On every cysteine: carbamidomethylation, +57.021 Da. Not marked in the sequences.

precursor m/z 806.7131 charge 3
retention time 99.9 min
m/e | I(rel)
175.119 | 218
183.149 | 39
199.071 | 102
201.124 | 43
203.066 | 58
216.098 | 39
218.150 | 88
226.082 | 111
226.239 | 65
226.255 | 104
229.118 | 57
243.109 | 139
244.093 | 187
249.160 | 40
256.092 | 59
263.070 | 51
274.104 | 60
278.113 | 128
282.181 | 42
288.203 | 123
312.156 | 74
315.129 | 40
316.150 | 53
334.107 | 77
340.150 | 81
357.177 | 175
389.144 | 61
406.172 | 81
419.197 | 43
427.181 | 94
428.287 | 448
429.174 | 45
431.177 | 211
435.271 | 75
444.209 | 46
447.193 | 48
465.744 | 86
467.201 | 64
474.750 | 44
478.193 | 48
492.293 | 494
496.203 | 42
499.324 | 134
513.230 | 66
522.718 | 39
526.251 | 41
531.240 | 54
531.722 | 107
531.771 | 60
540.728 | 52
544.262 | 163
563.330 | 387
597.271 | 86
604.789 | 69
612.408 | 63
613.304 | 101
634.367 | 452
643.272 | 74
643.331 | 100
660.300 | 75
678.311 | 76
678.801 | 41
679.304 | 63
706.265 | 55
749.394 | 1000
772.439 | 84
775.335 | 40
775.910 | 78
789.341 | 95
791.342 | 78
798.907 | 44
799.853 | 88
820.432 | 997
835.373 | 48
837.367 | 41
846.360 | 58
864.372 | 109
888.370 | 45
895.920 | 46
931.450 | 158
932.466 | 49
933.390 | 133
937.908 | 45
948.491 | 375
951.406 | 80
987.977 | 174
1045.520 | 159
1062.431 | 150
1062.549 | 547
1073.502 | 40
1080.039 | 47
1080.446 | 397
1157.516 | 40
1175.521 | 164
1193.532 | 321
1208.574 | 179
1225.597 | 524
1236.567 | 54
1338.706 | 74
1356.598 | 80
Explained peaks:
y1	175.119
internal-IS	201.124
a2	216.098
b2-H2O	226.082
internal-DI	229.118
internal-NQ	243.109
b2	244.093
internal-EGS-H2O	256.092
internal-EGS	274.104
internal-YN	278.113
y2	288.203
internal-QAD	315.129
internal-DIS	316.150
b3-NH3	340.150
b3	357.177
internal-YNQ	406.172
b4-NH3	427.181
internal-NQAD	429.174
y3	435.271
b4	444.209
y9-H2O++	465.744
y9++	474.750
y4	492.293
b5-H2O	513.230
b5	531.240
y10++	531.771
y5	563.330
y11-NH3++	604.789
y11++	613.304
y6	634.367
b6-H2O	660.300
b6	678.311
y7	749.394
b7-H2O	789.341
y8	820.432
b8-H2O	846.360
b8	864.372
b9-H2O	933.390
y9	948.491
b9	951.406
b10-H2O	1062.431
b10	1080.446
b11-H2O	1175.521
b11	1193.532
y11-NH3	1208.574
y11	1225.597
b12	1356.598
Putative peptide: QDISSFEGSEIYNQADAAGFIR
Estimated confidence: 99%
Mods: none | Elemental formula: C105H156N28O38

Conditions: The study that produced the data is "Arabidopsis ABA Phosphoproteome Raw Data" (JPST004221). The specimen is from Arabidopsis thaliana. Sample details: strain: Col-0; genotype: wild type; material: shoot; treatment: abscisic acid (ABA); dose: 50 µM; time: 90 min; extract: phosphopeptide enrichment (HAMMOC). Proteins were digested with trypsin. Measured on Q Exactive (HCD).